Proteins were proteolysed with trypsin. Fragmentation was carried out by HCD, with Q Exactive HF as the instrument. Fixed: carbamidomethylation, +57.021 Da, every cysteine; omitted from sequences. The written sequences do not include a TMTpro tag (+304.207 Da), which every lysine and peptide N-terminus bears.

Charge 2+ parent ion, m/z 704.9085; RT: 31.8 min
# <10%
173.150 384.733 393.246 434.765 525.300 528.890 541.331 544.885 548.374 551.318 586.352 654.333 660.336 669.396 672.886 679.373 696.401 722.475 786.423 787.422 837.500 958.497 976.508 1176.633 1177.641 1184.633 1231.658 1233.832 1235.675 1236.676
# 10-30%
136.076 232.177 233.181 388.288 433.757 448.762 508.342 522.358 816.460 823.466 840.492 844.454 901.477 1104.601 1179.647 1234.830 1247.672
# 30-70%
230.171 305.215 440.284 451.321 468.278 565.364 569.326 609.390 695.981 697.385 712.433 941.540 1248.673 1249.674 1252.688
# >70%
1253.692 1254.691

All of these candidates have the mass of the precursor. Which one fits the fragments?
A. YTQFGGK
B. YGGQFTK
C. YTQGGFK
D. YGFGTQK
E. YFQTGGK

A, YTQFGGK.

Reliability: 99%
What each peak is: 451.321 y1, 508.342 y2, 565.364 y3, 712.433 y4, 840.492 y5, 941.540 y6, 468.278 b1, 569.326 b2, 697.385 b3, 844.454 b4, 901.477 b5, 958.497 b6, 823.466 y5-NH3, 551.318 b2-H2O, 679.373 b3-H2O, 440.284 a1, 541.331 a2, 669.396 a3, 816.460 a4, 696.401 precursor-NH3²⁺, 136.076 imm(Y), 305.215 intact tag